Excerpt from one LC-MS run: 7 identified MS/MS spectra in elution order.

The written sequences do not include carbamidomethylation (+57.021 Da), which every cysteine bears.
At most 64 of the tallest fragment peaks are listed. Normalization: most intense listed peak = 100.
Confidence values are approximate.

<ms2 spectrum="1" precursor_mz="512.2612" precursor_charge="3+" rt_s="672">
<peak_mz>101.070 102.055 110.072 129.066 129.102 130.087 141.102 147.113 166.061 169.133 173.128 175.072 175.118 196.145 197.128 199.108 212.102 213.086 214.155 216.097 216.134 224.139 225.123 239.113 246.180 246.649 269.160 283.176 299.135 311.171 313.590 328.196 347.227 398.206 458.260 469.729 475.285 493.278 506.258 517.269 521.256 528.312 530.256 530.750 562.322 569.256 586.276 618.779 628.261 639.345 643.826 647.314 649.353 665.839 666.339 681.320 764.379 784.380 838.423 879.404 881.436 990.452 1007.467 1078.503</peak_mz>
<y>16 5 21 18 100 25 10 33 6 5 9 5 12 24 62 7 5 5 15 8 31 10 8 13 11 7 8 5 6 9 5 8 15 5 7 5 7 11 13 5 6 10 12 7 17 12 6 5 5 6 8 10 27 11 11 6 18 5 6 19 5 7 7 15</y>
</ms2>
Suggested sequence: QISKAQDDSSQTVK 0.99
Modified residues: none
Matched intensity: 51%
Assignments:
  129.102 y(1)-H2O
  147.113 y(1)
  649.353 y(6)
  130.087 y(1)-NH3
  879.404 y(8)
  764.379 y(7)
  562.322 y(5)
  101.070 a(1)
  214.155 a(2)
  347.227 y(3)
  1078.503 y(10)
  506.258 prec-H2O+++
  246.180 y(2)
  224.139 b(2)-H2O
  528.312 b(5)
  647.314 y(12)++
  311.171 b(3)-H2O
  225.123 b(2)-NH3
  328.196 internal KAQ
  530.750 b(10)++
  475.285 y(4)
  1007.467 y(9)
  458.260 y(4)-NH3
  990.452 y(9)-NH3
  639.345 b(6)-NH3

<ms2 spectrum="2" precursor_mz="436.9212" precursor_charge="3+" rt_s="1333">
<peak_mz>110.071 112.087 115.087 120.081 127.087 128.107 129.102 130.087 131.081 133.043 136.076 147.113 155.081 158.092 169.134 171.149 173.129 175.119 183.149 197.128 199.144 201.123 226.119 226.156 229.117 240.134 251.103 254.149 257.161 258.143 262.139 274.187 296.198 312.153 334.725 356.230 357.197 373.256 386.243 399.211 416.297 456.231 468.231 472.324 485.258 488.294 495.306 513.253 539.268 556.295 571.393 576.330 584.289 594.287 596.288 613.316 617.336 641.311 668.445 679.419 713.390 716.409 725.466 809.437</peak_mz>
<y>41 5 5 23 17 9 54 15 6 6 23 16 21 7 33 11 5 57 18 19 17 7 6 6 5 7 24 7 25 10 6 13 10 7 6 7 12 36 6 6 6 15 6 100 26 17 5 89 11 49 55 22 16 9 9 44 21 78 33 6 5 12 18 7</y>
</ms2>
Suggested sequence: RAGGGGGAGPVVVVR 0.99
Modified residues: none
Matched intensity: 65%
Assignments:
  472.324 y(4)
  513.253 b(7)
  641.311 b(9)
  175.119 y(1)
  571.393 y(5)
  556.295 a(8)
  613.316 a(9)
  373.256 y(3)
  169.134 internal PV-CO
  668.445 y(6)
  485.258 a(7)
  257.161 y(2)-NH3
  155.081 internal GP
  197.128 internal PV
  725.466 y(7)
  199.144 internal VV
  127.087 internal GP-CO
  584.289 b(8)
  456.231 b(6)
  274.187 y(2)
  171.149 internal VV-CO
  296.198 internal PVV
  158.092 y(1)-NH3
  254.149 internal GPV
  312.153 b(9)-H2O++
  356.230 y(3)-NH3
  334.725 y(6)++
  226.119 internal AGP
  399.211 b(5)
  112.087 imm. R-NH3

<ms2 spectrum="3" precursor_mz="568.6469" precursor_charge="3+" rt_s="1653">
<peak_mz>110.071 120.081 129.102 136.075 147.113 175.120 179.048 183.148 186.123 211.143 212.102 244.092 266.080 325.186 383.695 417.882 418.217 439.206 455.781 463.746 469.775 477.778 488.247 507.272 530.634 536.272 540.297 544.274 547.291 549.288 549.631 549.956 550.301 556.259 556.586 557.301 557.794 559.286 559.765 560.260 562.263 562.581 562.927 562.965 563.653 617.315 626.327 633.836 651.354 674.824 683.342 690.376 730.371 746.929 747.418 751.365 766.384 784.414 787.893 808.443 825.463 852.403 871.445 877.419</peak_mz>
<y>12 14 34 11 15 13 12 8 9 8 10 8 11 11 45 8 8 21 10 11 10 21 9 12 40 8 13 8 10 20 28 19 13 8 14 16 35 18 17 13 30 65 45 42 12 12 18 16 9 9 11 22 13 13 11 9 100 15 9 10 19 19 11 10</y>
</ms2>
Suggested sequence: NPILKQMLPEHQQK 0.99
Modified residues: none
Matched intensity: 35%
Assignments:
  766.384 y(6)
  383.695 y(6)++
  562.965 prec-NH3+++
  530.634 y(13)+++
  129.102 y(1)-H2O
  690.376 y(11)++
  825.463 b(7)
  633.836 y(10)++
  147.113 y(1)
  110.071 imm. H
  325.186 b(3)
  212.102 b(2)
  808.443 b(7)-NH3
  469.775 b(8)++
  651.354 b(11)++

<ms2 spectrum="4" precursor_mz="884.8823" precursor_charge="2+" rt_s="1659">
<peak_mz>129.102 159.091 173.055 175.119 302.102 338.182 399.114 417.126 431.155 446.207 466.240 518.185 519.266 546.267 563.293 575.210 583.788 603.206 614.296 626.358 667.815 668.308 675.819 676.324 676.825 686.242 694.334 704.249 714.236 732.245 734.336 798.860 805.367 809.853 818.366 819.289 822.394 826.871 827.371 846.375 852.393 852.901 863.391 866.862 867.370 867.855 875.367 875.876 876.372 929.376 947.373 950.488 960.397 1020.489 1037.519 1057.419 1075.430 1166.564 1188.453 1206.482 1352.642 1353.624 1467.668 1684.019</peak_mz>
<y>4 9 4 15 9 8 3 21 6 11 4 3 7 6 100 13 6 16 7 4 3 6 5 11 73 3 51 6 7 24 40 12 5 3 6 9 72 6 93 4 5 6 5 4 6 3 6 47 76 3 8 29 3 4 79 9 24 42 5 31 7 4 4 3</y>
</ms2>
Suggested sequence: DGEDWESKQMPQYR 0.99
Modified residues: none
Matched intensity: 89%
Assignments:
  563.293 y(4)
  827.371 y(13)++
  1037.519 y(8)
  876.372 prec-NH3++
  676.825 y(10)++
  822.394 y(6)
  694.334 y(5)
  875.876 prec-H2O++
  1166.564 y(9)
  734.336 y(11)++
  1206.482 b(10)
  950.488 y(7)
  1075.430 b(9)
  732.245 b(6)
  417.126 b(4)
  603.206 b(5)
  175.119 y(1)
  575.210 a(5)
  798.860 y(12)++
  302.102 b(3)
  1057.419 b(9)-H2O
  159.091 imm. W
  947.373 b(8)
  338.182 y(2)
  519.266 y(8)++
  1352.642 y(10)
  714.236 b(6)-H2O
  546.267 y(4)-NH3
  583.788 y(9)++
  668.308 y(10)-NH3++
  818.366 y(13)-H2O++
  431.155 internal EDW
  704.249 a(6)
  1188.453 b(10)-H2O
  805.367 y(6)-NH3
  1020.489 y(8)-NH3
  173.055 b(2)
  1467.668 y(11)
  466.240 y(3)
  518.185 internal DWES
  667.815 y(10)-H2O++
  399.114 b(4)-H2O

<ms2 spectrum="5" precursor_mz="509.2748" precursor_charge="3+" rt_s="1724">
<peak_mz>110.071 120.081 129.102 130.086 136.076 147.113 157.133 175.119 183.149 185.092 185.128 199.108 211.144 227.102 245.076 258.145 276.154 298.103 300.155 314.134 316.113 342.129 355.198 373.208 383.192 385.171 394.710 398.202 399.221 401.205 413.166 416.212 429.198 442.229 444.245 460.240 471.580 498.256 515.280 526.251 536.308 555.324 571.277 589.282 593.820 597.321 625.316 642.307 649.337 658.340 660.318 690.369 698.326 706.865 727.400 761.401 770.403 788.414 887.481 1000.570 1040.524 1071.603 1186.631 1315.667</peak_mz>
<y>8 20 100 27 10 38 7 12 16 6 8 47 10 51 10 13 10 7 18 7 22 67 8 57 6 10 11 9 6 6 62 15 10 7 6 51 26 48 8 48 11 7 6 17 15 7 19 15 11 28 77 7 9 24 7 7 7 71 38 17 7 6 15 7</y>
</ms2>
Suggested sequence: LPEDALVKAESPEK 0.99
Modified residues: none
Matched intensity: 90%
Assignments:
  129.102 y(1)-H2O
  660.318 y(6)
  788.414 y(7)
  342.129 internal PED
  413.166 internal PEDA
  373.208 y(3)
  460.240 y(4)
  227.102 internal PE
  498.256 a(5)
  526.251 b(5)
  199.108 internal PE-CO
  887.481 y(8)
  147.113 y(1)
  658.340 y(12)++
  130.086 y(1)-NH3
  471.580 y(13)+++
  706.865 y(13)++
  316.113 internal EDA
  625.316 internal PEDALV
  300.155 internal DAL
  589.282 y(5)
  1000.570 y(9)
  183.149 a(2)
  416.212 internal KAES
  1186.631 y(11)
  593.820 y(11)++
  642.307 y(6)-H2O
  258.145 y(2)-H2O
  394.710 y(7)++
  536.308 y(10)++
  649.337 y(12)-H2O++
  385.171 internal AESP
  429.198 internal EDAL
  276.154 y(2)
  245.076 internal ED
  211.144 b(2)
  185.128 internal AL
  355.198 y(3)-H2O
  442.229 y(4)-H2O
  314.134 internal ESP
  157.133 internal AL-CO
  298.103 internal EDA-H2O
  770.403 y(7)-H2O
  1315.667 y(12)
  399.221 internal DALV
  571.277 y(5)-H2O
  1071.603 y(10)
  185.092 internal SP
  444.245 y(8)++

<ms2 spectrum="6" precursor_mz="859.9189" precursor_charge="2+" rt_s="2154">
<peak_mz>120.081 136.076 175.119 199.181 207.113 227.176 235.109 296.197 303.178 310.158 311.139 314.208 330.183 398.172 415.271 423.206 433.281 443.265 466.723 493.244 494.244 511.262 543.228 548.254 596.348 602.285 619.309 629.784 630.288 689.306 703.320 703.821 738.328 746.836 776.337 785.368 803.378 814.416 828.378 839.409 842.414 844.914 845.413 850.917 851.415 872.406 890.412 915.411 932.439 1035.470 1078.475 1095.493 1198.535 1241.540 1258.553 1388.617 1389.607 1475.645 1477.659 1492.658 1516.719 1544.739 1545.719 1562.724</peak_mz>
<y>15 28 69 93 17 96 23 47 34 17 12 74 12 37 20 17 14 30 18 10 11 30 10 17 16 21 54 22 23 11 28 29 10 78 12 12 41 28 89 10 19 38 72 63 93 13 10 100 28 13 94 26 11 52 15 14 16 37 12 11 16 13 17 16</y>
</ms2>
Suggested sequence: LLSFYYSPECRGAR 0.99
Modified residues: only the fixed ones
Matched intensity: 76%
Assignments:
  915.411 y(8)-NH3
  227.176 b(2)
  1078.475 y(9)-NH3
  851.415 prec-H2O++ iso1
  199.181 a(2)
  828.378 y(7)-NH3
  746.836 y(12)++
  314.208 b(3)
  175.119 y(1)
  850.917 prec-H2O++
  619.309 y(5)
  1241.540 y(10)-NH3
  296.197 b(3)-H2O
  803.378 y(13)++
  1475.645 y(12)-NH3
  398.172 internal SFY
  303.178 y(3)
  443.265 b(4)-H2O
  703.821 y(11)++ iso1
  136.076 imm. Y
  703.320 y(11)++
  932.439 y(8)
  1095.493 y(9)
  630.288 y(10)++ iso1
  235.109 internal SF
  629.784 y(10)++
  602.285 y(5)-NH3
  466.723 y(8)++
  423.206 y(7)++
  207.113 internal SF-CO
  548.254 y(9)++
  120.081 imm. F
  1258.553 y(10)
  1388.617 y(11)-NH3
  311.139 internal FY
  1492.658 y(12)
  738.328 y(12)-NH3++

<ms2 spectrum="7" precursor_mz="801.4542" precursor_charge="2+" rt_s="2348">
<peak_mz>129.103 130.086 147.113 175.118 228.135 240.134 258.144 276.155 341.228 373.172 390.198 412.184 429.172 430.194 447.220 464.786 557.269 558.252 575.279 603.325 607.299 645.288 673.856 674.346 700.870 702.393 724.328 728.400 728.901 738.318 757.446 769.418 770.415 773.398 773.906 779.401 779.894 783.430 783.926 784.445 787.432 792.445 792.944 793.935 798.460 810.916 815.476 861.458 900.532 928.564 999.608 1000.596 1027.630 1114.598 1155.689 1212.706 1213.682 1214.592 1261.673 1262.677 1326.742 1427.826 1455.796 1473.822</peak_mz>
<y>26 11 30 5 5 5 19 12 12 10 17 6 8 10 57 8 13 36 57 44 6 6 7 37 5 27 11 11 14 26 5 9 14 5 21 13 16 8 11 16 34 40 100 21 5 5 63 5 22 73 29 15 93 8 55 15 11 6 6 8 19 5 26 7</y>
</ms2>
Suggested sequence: LARFDVILVQGNEK 0.99
Modified residues: none
Matched intensity: 76%
Assignments:
  792.944 prec-NH3++
  1027.630 b(9)
  928.564 b(8)
  815.476 b(7)
  447.220 y(4)
  575.279 y(5)
  1155.689 b(10)
  603.325 b(5)
  792.445 prec-H2O++
  674.346 y(6)
  558.252 y(5)-NH3
  787.432 y(7)
  147.113 y(1)
  702.393 b(6)
  129.103 y(1)-H2O
  1455.796 b(13)
  258.144 y(2)-H2O
  1326.742 b(12)
  390.198 y(3)
  1212.706 b(11)
  728.901 b(13)++ iso1
  557.269 y(5)-H2O
  276.155 y(2)
  341.228 b(3)
  728.400 b(13)++
  130.086 y(1)-NH3
  430.194 y(4)-NH3
  373.172 y(3)-NH3
  769.418 y(7)-H2O
  1262.677 y(11) iso1
  429.172 internal QGNE
  464.786 b(8)++
  1261.673 y(11)
  228.135 internal VQ

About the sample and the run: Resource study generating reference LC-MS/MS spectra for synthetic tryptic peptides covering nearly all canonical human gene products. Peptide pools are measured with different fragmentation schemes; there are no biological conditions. The sample: run type: standard. Ions fragmented via HCD. Sample: chemically synthesised peptides.